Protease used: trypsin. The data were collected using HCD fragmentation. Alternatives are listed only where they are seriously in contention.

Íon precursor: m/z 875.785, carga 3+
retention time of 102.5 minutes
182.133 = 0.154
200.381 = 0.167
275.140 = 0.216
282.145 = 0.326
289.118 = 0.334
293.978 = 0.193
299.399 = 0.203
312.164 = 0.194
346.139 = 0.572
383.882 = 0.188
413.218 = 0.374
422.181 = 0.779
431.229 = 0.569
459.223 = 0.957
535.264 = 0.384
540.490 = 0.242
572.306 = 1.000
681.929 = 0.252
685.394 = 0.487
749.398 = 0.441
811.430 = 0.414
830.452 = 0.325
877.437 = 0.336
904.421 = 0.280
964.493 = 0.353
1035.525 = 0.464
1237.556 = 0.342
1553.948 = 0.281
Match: [Delta:H(2)C(2)]-FDGLLLSGLPTTFSDASQTLISC[Carbamidomethyl]R
Confidence: 40%
Next best: anything else (confidence 60%)
Measured neutral mass: 2624.333 Da
Explained peaks:
y3: 422.18
y4: 535.26
y6: 749.40
y8: 964.49
y9: 1035.53
b2: 289.12
b3: 346.14
b4: 459.22
b5: 572.31
b6: 685.39
b8-H2O: 811.43
a4: 431.23